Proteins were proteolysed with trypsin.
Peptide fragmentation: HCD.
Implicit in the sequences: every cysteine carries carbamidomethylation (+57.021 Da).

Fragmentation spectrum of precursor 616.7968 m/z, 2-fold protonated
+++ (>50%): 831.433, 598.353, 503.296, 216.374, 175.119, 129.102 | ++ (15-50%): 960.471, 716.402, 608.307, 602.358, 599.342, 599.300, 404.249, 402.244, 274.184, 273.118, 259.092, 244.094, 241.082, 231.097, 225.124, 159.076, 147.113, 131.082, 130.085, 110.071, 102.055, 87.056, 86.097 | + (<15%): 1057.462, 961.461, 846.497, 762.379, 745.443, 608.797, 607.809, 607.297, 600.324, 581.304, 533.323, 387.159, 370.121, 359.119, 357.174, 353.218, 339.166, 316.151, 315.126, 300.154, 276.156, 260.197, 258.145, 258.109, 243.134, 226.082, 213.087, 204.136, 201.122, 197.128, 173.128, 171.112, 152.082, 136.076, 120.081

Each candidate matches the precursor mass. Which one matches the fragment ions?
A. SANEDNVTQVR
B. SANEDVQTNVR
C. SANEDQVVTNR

The answer is A.

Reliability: almost certain, 99%
Identified fragments:
  175.119 y(1)
  274.184 y(2)
  402.244 y(3)
  503.296 y(4)
  602.358 y(5)
  716.402 y(6)
  831.433 y(7)
  960.471 y(8)
  159.076 b(2)
  273.118 b(3)
  131.082 a(2)
  315.126 int(ANE)
  359.119 int(NED)
  87.056 N immonium
  102.055 E immonium